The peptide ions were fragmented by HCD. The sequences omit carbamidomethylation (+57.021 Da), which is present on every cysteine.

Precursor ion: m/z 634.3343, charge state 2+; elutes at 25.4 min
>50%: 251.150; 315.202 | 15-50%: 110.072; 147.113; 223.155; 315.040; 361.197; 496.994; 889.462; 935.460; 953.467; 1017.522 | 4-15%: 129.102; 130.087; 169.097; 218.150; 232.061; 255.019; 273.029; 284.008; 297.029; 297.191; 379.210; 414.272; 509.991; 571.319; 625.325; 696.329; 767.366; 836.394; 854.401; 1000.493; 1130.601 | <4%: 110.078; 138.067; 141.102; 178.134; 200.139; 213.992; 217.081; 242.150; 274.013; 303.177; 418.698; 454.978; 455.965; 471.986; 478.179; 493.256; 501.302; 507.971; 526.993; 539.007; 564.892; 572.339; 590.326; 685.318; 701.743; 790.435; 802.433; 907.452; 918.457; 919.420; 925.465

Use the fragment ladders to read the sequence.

The precursor at m/z 634.3343, charge 2+, has a neutral mass of 1266.654 Da.

y series from the C-terminal end, starting value H2O + H+ (19.018):
y1 147.113: +128.095 = K
y2 218.150: +71.037 = A
y3 315.202: +97.052 = P
y4 414.272: +99.070 = V
y5 501.302: +87.030 = S
y6 572.339: +71.037 = A
y8 802.433: +230.094 = maybe E + T, or M + V; order not shown
y9 889.462: +87.029 = S
y10 1017.522: +128.060 = Q
y11 1130.601: +113.079 = L/I
From the final y ion to the full peptide (MH+): 137.06 = H

b-ion ladder, read starting at the N-terminus, from a single proton (1.007):
b2 251.150: +250.143 = maybe H + L/I; order not shown
b3 379.210: +128.060 = Q
b 696.329: +317.119 = maybe M + W; order not shown
b 767.366: +71.037 = A
b 854.401: +87.035 = S
b 953.467: +99.066 = V
The whole peptide (MH+ - H2O) lies 296.18 above the last b ion, matching a gap that this step does not resolve

These steps get as far as HLQS(230.094 Da)ASVPAK, leaving the gaps open. Leu and Ile weigh the same, so both are written L.

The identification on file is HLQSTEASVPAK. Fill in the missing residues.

The gap of 230.094 is TE, calculated 230.090.
Its calculated mass is 1266.657 Da, and the precursor gives 1266.654.

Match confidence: confident
Annotated peaks:
110.072 imm H
129.102 y1-H2O
130.087 y1-NH3
141.102 int(PA-CO)
147.113 y1
169.097 int(PA)
200.139 y2-H2O
218.150 y2
223.155 a2
242.150 int(LQ)
251.150 b2
297.191 y3-H2O
315.202 y3
361.197 b3-H2O
379.210 b3
414.272 y4
418.698 b8-H2O++
501.302 y5
572.339 y6
625.325 parent-H2O++
696.329 b6
767.366 b7
802.433 y8
836.394 b8-H2O
854.401 b8
889.462 y9
935.460 b9-H2O
953.467 b9
1000.493 y10-NH3
1017.522 y10
1130.601 y11